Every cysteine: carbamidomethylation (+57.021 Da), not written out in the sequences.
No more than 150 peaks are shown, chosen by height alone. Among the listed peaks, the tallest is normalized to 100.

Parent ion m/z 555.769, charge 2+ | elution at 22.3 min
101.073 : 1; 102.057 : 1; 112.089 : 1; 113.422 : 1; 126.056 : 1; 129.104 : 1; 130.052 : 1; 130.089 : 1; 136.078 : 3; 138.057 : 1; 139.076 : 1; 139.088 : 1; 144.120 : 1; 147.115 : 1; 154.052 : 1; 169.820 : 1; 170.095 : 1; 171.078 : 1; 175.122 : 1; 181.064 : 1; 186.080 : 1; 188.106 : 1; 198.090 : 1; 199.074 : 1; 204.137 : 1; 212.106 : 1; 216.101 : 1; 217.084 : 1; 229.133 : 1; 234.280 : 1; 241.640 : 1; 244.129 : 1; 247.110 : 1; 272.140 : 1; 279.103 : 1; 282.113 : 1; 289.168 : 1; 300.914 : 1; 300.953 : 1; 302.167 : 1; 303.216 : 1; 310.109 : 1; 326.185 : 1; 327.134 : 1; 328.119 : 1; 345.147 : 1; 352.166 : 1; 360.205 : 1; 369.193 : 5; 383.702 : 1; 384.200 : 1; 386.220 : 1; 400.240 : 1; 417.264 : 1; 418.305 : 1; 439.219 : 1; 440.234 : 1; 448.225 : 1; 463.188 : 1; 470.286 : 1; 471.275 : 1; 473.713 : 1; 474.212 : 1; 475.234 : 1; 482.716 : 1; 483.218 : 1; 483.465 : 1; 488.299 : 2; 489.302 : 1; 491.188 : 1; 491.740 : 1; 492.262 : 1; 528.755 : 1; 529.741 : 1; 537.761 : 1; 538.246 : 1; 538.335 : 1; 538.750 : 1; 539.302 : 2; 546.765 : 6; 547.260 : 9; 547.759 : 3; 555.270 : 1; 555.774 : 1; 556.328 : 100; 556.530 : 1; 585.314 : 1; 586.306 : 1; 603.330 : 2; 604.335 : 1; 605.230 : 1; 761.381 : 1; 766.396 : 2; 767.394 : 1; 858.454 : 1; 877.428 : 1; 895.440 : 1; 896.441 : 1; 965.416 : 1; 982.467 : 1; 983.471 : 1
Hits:
1. QSEYDANRK: very high
Theoretical neutral mass: 1109.5102 Da
Bonds covered: 8 of 8
Stretches of unproven order: none
What each peak is: 547.260 p-NH3^2, 546.765 p-H2O^2, 547.759 p-NH3^2 iso1, 136.078 immonium Y, 603.330 y5, 488.299 y4, 766.396 y6, 482.716 b8^2, 895.440 y7, 555.774 p^2, 198.090 b2-H2O, 102.057 immonium E, 483.218 b8^2 iso1, 199.074 b2-NH3, 216.101 b2, 383.702 y6^2, 101.073 a1, 417.264 y3, 327.134 b3-H2O, 605.230 b5-H2O, 439.219 y7-H2O^2, 328.119 b3-NH3, 896.441 y7 iso1, 982.467 y8, 129.104 y1-H2O, 491.740 y8^2, 604.335 y5 iso1, 767.394 y6 iso1, 586.306 y5-NH3, 188.106 a2, 473.713 b8-H2O^2, 147.115 y1, 983.471 y8 iso1, 448.225 y7^2, 489.302 y4 iso1, 585.314 y5-H2O, 384.200 y6^2 iso1, 471.275 y4-NH3, 130.089 y1-NH3, 474.212 b8-H2O^2 iso1, 877.428 y7-H2O, 279.103 internal-YD, 303.216 y2, 302.167 y5^2, 112.089 immonium R-NH3, 400.240 y3-NH3, 491.188 b4-NH3, 345.147 b3, 217.084 internal-SE

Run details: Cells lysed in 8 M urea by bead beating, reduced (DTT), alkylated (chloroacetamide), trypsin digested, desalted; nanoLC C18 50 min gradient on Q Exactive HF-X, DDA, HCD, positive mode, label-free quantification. The sample: material: bacterial cells; medium: meat simulation medium; time: exponential growth phase. Enzyme used for proteolysis: trypsin. Instrument = Q Exactive HF-X; fragmentation = HCD.